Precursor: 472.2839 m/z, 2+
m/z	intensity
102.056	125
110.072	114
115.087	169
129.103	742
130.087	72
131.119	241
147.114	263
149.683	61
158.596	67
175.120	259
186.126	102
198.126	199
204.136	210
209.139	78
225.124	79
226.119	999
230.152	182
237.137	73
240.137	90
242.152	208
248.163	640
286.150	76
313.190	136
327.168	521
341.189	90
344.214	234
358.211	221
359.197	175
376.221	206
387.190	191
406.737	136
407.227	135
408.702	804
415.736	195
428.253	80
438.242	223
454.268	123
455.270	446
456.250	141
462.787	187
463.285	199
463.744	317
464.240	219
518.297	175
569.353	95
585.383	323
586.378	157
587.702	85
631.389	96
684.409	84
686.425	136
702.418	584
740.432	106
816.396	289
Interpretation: LQAIKADGK - 99%
PTMs: none; Chemical formula: C41H74N12O13; Calculated monoisotopic mass: 942.5498 Da; Mass error: +3.6 ppm; Bond coverage: 5 of 8; From protein: ROK family (DEACI_0043, A0A8S0VYJ7); Residues: 287-295; Protein's organism: Acididesulfobacillus acetoxydans; Observed mass: 942.553 Da; Order not fixed by the main ion series: L1-Q2, K5-D7
Fragment assignments:
102.056	125	unknown
110.072	114	unknown
115.087	169	unknown
129.103	742	y1-H2O
130.087	72	y1-NH3
131.119	241	unknown
147.114	263	y1
149.683	61	unknown
158.596	67	unknown
175.120	259	unknown
186.126	102	y2-H2O
198.126	199	unknown
204.136	210	y2
209.139	78	unknown
225.124	79	b2-NH3
226.119	999	unknown
230.152	182	unknown
237.137	73	unknown
240.137	90	unknown
242.152	208	b2
248.163	640	unknown
286.150	76	unknown
313.190	136	b3
327.168	521	unknown
341.189	90	unknown
344.214	234	unknown
358.211	221	unknown
359.197	175	unknown
376.221	206	unknown
387.190	191	unknown
406.737	136	y8-H2O 2+
407.227	135	y8-NH3 2+
408.702	804	unknown
415.736	195	unknown
428.253	80	int(IKAD)
438.242	223	unknown
454.268	123	unknown
455.270	446	unknown
456.250	141	unknown
462.787	187	unknown
463.285	199	precursor-H2O 2+
463.744	317	unknown
464.240	219	unknown
518.297	175	y5
569.353	95	unknown
585.383	323	unknown
586.378	157	unknown
587.702	85	unknown
631.389	96	y6
684.409	84	y7-H2O
686.425	136	unknown
702.418	584	y7
740.432	106	b7
816.396	289	unknown

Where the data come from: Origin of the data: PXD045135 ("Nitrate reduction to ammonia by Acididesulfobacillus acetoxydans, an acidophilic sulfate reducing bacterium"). Source organism: Acididesulfobacillus acetoxydans. The sample: strain: DSM 29876; material: cells; medium: anoxic basal medium with glycerol and yeast extract; time: mid-exponential phase; treatment: nitrate as electron acceptor (20 mM nitrate). The enzyme used for digestion was trypsin. The instrument in this experiment was Orbitrap Exploris 480; ions were fragmented by HCD.